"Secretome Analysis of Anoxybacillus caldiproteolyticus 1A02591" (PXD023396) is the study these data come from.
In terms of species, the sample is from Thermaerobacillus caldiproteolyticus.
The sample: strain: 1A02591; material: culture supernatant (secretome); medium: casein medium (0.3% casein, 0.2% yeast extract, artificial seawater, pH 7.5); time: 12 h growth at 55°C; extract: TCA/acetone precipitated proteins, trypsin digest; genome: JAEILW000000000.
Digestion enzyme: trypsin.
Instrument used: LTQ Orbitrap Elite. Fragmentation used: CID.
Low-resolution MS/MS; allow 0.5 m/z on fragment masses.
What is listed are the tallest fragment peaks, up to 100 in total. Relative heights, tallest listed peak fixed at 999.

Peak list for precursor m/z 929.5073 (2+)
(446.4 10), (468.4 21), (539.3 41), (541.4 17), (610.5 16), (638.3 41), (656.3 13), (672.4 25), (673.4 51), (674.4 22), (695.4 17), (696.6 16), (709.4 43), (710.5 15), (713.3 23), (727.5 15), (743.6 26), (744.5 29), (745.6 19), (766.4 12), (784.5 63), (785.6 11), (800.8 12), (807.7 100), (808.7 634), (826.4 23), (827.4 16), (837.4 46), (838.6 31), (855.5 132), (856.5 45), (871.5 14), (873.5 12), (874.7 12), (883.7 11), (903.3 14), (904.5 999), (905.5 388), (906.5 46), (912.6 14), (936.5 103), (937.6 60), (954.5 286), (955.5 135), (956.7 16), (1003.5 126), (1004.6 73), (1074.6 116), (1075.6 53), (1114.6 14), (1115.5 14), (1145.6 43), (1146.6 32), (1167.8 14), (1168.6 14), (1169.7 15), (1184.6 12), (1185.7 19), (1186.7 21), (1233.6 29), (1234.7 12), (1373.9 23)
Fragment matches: y9 = 904.5; y10 +V = 1003.5; y11 +A = 1074.6; y12 +A = 1145.6; b7 = 713.3; b8 +A = 784.5; b9 +A = 855.5; b10 +V = 954.5; b5-NH3 = 468.4; b9-H2O = 837.4; b10-H2O = 936.5; b8 isotope = 785.6; b9 isotope = 856.5; y9 isotope = 905.5; b10 isotope = 955.5; y10 isotope = 1004.6; y11 isotope = 1075.6; y12 isotope = 1146.6
Hits:
* AVQSVDLAAVPGNYALAAK (0.90)
Molecular formula: C83H136N22O26 | Calculated monoisotopic mass: 1856.9996 Da | Precursor mass error: +0.2 ppm | Explained intensity: 62% | Bonds covered: 4 of 18 | Source protein: Lipoprotein (HNR31_002340, A0A7V9Z7M0) | Position in protein: 193-211 | Measured neutral mass: 1857.000 Da